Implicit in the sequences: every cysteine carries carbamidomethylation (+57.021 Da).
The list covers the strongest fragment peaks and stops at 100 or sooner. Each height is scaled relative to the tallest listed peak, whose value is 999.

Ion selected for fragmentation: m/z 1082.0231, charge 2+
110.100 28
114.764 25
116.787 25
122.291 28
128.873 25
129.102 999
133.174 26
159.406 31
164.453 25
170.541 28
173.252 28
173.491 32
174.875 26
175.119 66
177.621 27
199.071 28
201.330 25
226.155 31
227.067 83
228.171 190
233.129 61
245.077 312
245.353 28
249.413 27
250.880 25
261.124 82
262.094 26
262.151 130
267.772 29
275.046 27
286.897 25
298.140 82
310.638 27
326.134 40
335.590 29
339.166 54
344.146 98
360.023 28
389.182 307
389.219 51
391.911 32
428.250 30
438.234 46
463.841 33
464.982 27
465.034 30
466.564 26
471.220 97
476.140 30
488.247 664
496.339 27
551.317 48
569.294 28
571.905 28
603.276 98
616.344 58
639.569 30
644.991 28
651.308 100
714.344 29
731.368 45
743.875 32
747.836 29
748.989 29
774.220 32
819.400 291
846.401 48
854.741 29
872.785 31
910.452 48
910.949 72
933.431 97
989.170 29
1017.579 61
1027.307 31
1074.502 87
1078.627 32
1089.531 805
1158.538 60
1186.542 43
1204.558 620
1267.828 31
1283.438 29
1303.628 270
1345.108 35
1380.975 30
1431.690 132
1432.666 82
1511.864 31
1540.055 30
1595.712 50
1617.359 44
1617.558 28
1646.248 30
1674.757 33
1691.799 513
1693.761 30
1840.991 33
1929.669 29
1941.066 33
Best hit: EDVKPYQVN[Deamidated]GVNPAYPESR 99%
Mods: deamidation on N9
Mass error: +1.7 ppm
Bonds covered: 13 of 18
Observed mass: 2162.032 Da
Order taken from the database: E1-D2, G10-N12, P13-A14, P16-E17
Annotation: y1 at 175.119 | internal KP at 226.155 | b2-H2O at 227.067 | internal VK at 228.171 | internal PY-CO at 233.129 | b2 at 245.077 | internal PY at 261.124 | y2 at 262.151 | b3-H2O at 326.134 | b3 at 344.146 | internal PYQ at 389.182 | internal KPY at 389.219 | y4-NH3 at 471.220 | y4 at 488.247 | b5 at 569.294 | internal PYQVN[Deamidated] at 603.276 | y5 at 651.308 | b6-H2O at 714.344 | y7 at 819.400 | y15²⁺ at 846.401 | y16²⁺ at 910.452 | y16²⁺ iso1 at 910.949 | b9 at 1074.502 | y10 at 1089.531 | y11-H2O at 1186.542 | y11 at 1204.558 | y12 at 1303.628 | y13 at 1431.690 | y15 at 1691.799

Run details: Sample from Homo sapiens. Sample conditions: clinical group: histologically normal; time: adult; material: B cells; extract: basic reversed-phase peptide fractionation; method: basic reversed-phase fractionation, LTQ Orbitrap Elite; fraction: 20. Proteins were proteolysed with trypsin. Note that fragmentation was by HCD.